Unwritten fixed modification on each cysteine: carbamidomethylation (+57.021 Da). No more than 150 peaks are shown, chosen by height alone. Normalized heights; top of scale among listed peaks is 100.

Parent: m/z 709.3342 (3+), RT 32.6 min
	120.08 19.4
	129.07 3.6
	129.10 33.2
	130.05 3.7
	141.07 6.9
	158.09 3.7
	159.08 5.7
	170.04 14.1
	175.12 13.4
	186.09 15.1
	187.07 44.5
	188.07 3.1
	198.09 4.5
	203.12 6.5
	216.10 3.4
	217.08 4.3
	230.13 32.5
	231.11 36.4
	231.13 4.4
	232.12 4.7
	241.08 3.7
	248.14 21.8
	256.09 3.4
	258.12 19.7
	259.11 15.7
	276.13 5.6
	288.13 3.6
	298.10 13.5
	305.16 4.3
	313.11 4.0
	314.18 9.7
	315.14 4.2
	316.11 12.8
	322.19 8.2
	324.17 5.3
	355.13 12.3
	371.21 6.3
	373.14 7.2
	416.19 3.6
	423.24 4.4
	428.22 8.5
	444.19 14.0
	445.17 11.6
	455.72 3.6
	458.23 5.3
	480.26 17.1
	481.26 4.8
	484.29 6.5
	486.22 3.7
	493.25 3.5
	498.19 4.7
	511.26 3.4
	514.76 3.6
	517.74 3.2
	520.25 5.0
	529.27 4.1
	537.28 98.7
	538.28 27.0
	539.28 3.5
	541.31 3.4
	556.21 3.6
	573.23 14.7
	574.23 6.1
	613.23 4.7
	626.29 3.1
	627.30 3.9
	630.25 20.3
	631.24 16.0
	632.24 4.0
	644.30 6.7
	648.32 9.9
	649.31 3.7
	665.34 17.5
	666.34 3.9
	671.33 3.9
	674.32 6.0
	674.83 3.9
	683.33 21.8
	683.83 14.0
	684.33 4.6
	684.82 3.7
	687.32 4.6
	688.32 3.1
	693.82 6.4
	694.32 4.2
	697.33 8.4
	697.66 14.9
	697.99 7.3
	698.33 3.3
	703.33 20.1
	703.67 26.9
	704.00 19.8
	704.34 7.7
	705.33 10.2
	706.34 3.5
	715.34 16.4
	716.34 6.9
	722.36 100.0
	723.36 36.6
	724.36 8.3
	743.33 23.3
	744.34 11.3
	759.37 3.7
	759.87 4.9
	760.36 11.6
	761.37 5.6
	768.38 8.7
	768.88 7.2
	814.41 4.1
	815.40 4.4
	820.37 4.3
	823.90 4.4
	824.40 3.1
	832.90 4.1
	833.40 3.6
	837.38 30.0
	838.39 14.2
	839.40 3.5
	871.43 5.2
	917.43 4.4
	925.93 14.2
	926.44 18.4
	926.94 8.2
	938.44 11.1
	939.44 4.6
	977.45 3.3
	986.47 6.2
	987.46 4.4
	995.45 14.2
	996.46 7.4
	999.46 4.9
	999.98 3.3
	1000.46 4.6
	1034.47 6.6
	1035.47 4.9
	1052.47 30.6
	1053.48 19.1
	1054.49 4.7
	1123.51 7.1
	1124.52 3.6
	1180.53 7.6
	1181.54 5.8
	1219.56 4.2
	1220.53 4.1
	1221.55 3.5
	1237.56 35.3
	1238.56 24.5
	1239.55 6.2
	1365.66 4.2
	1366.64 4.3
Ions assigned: y1 = 175.12, y2 = 322.19, y3 = 423.24, y4 = 480.26, y5 = 537.28, y6 = 665.34, y7 = 722.36, y8 = 837.38, y9 = 938.44, y10 = 995.45, y11 = 1052.47, y12 = 1123.51, y13 = 1180.53, y14 = 1237.56, y15++ = 683.33, y17++ = 768.38, y18++ = 832.90, y20++ = 925.93, y21++ = 999.46, b2 = 276.13, y1-NH3 = 158.09, y3-H2O++ = 203.12, y5-NH3 = 520.25, y6-NH3 = 648.32, y6-H2O++ = 324.17, y7-NH3 = 705.33, y10-H2O = 977.45, y11-H2O = 1034.47, y11-H2O++ = 517.74, y14-NH3 = 1220.53, y15-H2O++ = 674.32, y17-H2O++ = 759.37, y17-NH3++ = 759.87, y18-H2O++ = 823.90, b2-H2O = 258.12, b2-NH3 = 259.11, b3-H2O = 315.14, b4-H2O = 444.19, b4-NH3 = 445.17, b5-H2O = 573.23, b6-H2O = 630.25, b6-NH3 = 631.24, b7-H2O = 743.33, b8-H2O = 871.43, b15-H2O++ = 693.82, a2 = 248.14, a3 = 305.16, precursor-H2O+++ = 703.33, int(GA) = 129.07, int(GT-H2O) = 141.07, int(GT) = 159.08, int(GE) = 187.07, int(GGT-H2O) = 198.09, int(GGT) = 216.10, int(TD) = 217.08, int(GEE-H2O) = 298.10, int(KGGA) = 314.18, int(GEE) = 316.11, int(GEEG) = 373.14, immonium F = 120.08, int(GE) isotope = 188.07, y4 isotope = 481.26, y5 isotope = 538.28, y5 2nd isotope = 539.28, b6-NH3 isotope = 632.24, y6-NH3 isotope = 649.31, y6 isotope = 666.34, y15-H2O++ isotope = 674.83, y15++ isotope = 683.83, y15++ 2nd isotope = 684.33, b15-H2O++ isotope = 694.32, precursor-H2O+++ isotope = 703.67, precursor-H2O+++ 2nd isotope = 704.00, precursor-H2O+++ 3rd isotope = 704.34, y7-NH3 isotope = 706.34, y7 isotope = 723.36, y7 2nd isotope = 724.36, b7-H2O isotope = 744.34, y17++ isotope = 768.88, y18-H2O++ isotope = 824.40, y18++ isotope = 833.40, y8 isotope = 838.39, y8 2nd isotope = 839.40, y20++ isotope = 926.44, y20++ 2nd isotope = 926.94, y9 isotope = 939.44, y10 isotope = 996.46, y11-H2O isotope = 1035.47, y11 isotope = 1053.48, y11 2nd isotope = 1054.49, y13 isotope = 1181.54, y14 isotope = 1238.56, y14 2nd isotope = 1239.55
Rank 1: QFGEEGLKGGAGGTDGQGGTFR
Match probability: 99%
Mods: none; Error: -0.8 ppm; Bonds covered: 19 of 21; Precursor neutral mass: 2124.981 Da

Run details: Sample from Homo sapiens. Fragmented by HCD.